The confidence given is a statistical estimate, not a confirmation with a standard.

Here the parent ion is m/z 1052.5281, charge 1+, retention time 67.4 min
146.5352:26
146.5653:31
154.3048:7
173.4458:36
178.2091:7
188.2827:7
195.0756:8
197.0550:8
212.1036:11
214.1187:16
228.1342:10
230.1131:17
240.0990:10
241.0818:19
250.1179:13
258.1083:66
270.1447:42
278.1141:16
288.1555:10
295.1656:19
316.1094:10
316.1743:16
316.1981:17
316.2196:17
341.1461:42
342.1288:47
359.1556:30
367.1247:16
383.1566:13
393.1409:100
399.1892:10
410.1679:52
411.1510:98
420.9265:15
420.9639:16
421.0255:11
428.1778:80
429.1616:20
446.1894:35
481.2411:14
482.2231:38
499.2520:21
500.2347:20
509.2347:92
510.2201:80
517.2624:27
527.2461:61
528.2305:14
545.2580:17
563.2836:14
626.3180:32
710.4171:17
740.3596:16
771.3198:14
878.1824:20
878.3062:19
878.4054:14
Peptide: QETSVVNYI, 99%
Mass error: +2.1 ppm
Share of listed intensity explained: 31%
Bond coverage: 5 of 8
Organism: Homo sapiens
Matched peaks: y(2) 295.1656, b(2) 258.1083, b(3) 359.1556, b(4) 446.1894, b(5) 545.2580, b(4)-H2O 428.1778, b(4)-NH3 429.1616, b(5)-H2O 527.2461, b(5)-NH3 528.2305, b(6)-H2O 626.3180, b(7)-H2O 740.3596, a(2) 230.1131, a(5) 517.2624, internal-TSV-H2O 270.1447, internal-TSV 288.1555

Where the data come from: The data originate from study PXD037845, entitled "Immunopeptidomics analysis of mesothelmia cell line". Sample: Homo sapiens. No enzymatic digestion preceded the measurement of these peptides. The data come from Orbitrap Fusion.